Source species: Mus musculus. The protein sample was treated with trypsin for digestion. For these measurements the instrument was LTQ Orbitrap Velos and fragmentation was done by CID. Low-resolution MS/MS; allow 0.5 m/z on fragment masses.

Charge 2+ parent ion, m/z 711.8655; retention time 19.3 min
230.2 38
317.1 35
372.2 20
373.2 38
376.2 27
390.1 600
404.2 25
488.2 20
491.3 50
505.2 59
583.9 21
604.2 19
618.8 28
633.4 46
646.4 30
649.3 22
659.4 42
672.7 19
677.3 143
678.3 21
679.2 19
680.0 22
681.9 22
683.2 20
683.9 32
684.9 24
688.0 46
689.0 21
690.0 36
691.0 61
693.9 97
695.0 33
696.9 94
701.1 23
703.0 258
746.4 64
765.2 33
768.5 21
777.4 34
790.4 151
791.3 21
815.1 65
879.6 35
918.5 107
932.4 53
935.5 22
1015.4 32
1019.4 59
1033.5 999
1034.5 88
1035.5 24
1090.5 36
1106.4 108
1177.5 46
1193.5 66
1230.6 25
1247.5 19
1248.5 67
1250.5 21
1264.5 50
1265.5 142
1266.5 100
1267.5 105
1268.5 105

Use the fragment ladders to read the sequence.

At charge 2+, a precursor m/z of 711.8655 gives a neutral mass of 1421.716 Da.

y ladder, starting at 19.018 for water plus a proton, read from the C-terminus:
y? 390.1: +371.1 = residues left unassigned
y? 505.2: +115.1 = D
y? 633.4: +128.2 = Q
y? 746.4: +113.0 = L/I
y? 932.4: +186.0 = W
y? 1019.4: +87.0 = S
y? 1106.4: +87.0 = S
Going from the last y ion to the whole peptide (MH+): 316.3 = S with the terminal +229.16

For the b series, read from the N-terminus and start from a proton (1.007):
b1 317.1: +316.1 = S with the terminal +229.16
b2 404.2: +87.1 = S
b3 491.3: +87.1 = S
b4 677.3: +186.0 = W
b5 790.4: +113.1 = L/I
b6 918.5: +128.1 = Q
b7 1033.5: +115.0 = D
b8 1090.5: +57.0 = G
b9 1177.5: +87.0 = S
b10 1248.5: +71.0 = A
What remains between the final b ion and the whole peptide (MH+, less water)? 156.2 = R

Assigned peptide (+229.16)-SSSWLQDGSAR, theoretical mass 1421.710 Da. The mass differences alone cannot distinguish L from I.

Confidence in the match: 0.99
Assignments:
mz,ion
390.1,y4
505.2,y5 +D
633.4,y6 +Q
746.4,y7 +L
932.4,y8 +W
1019.4,y9 +S
1106.4,y10 +S
317.1,b1 +(+229.16)-S
404.2,b2 +S
491.3,b3 +S
677.3,b4 +W
790.4,b5 +L
918.5,b6 +Q
1033.5,b7 +D
1090.5,b8 +G
1177.5,b9 +S
1248.5,b10 +A
372.2,y4-H2O
373.2,y4-NH3
488.2,y5-NH3
1015.4,b7-H2O
1230.6,b10-H2O
376.2,a2
649.3,a4
703.0,p-H2O^2
678.3,b4 iso1
791.3,b5 iso1
1034.5,b7 iso1